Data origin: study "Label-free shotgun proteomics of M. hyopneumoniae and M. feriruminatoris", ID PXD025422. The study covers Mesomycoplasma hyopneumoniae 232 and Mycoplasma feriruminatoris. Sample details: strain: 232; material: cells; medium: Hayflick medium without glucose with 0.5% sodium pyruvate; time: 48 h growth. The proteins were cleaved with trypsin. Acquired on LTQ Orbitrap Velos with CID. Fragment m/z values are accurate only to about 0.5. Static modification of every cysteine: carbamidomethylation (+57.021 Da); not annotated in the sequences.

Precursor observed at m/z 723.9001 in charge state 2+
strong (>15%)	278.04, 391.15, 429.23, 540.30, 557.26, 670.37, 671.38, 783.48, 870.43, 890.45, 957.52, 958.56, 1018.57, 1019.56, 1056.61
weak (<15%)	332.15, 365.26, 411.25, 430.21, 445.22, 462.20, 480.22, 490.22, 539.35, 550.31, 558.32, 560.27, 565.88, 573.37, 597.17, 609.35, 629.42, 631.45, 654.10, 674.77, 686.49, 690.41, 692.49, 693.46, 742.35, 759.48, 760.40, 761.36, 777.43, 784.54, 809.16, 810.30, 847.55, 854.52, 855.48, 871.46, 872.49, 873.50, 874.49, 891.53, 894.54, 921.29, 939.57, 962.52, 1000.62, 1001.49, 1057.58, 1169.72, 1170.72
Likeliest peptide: YNLVSSLIQPGQK (very strong, 99%)
PTMs: none; Molecular formula: C65H107N17O20; Matched intensity: 83%; Bond coverage: 9 of 12; Source protein: Thiol peroxidase, putative (tpx, Q601B9); Organism: Mesomycoplasma hyopneumoniae; Measured neutral mass: 1445.786 Da
Fragment matches:
  332.15 y3
  429.23 y4
  557.26 y5
  670.37 y6
  783.48 y7
  870.43 y8
  957.52 y9
  1056.61 y10
  1169.72 y11
  278.04 b2
  391.15 b3
  490.22 b4
  777.43 b7
  890.45 b8
  1018.57 b9
  411.25 y4-H2O
  539.35 y5-H2O
  540.30 y5-NH3
  939.57 y9-H2O
  560.27 b5-NH3
  759.48 b7-H2O
  760.40 b7-NH3
  872.49 b8-H2O
  873.50 b8-NH3
  1000.62 b9-H2O
  1001.49 b9-NH3
  462.20 a4
  430.21 y4 isotope
  558.32 y5 isotope
  671.38 y6 isotope
  761.36 b7-NH3 isotope
  784.54 y7 isotope
  871.46 y8 isotope
  874.49 b8-NH3 isotope
  891.53 b8 isotope
  958.56 y9 isotope
  1019.56 b9 isotope
  1057.58 y10 isotope
  1170.72 y11 isotope